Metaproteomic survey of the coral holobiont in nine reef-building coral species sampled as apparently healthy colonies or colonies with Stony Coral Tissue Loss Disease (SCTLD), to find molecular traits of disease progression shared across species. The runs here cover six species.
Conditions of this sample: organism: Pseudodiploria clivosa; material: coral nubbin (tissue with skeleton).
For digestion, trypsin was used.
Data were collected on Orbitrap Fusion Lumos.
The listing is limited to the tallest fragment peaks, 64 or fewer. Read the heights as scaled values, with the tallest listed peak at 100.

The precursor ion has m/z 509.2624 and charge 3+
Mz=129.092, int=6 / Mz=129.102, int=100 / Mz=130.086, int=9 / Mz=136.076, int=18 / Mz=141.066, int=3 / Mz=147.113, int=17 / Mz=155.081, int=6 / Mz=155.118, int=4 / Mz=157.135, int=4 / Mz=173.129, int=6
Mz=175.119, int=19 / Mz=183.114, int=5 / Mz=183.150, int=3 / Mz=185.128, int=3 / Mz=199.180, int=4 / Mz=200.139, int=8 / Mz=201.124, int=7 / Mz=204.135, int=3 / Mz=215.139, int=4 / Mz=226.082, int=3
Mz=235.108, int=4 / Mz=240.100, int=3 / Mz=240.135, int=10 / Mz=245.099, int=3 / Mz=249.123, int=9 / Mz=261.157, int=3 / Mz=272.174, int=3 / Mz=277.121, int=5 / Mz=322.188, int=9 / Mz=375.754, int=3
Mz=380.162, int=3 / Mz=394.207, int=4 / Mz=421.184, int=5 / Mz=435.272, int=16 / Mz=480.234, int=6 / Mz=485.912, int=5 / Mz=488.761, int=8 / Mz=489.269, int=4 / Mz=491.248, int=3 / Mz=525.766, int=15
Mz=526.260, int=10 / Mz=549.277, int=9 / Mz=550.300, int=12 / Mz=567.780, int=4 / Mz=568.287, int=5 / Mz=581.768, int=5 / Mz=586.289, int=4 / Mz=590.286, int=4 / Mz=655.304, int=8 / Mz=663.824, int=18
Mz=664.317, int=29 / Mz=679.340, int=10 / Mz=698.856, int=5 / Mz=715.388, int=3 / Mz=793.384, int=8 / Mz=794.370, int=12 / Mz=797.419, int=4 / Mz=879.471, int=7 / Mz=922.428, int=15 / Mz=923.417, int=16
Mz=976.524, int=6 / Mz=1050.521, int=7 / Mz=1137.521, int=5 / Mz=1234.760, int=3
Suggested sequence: AKFEKENEDLFR
Probability correct: 0.99
Chemical formula: C68H104N18O22; Calculated mass: 1524.7573 Da; Precursor error: +5.3 ppm; Bond coverage: 10 of 11; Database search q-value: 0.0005; Precursor neutral mass: 1524.765 Da; Order not fixed by the main ion series: A1-K2
Explained peaks: y1 175.12, b2-NH3 183.11, b2 200.14, y2 322.19, y3 435.27, y8(2+) 525.77, y4 550.30, y9-NH3(2+) 581.77, y9(2+) 590.29, y10-NH3(2+) 655.30, y10(2+) 663.82, y5 679.34, y6 793.38, y7 922.43, y8 1050.52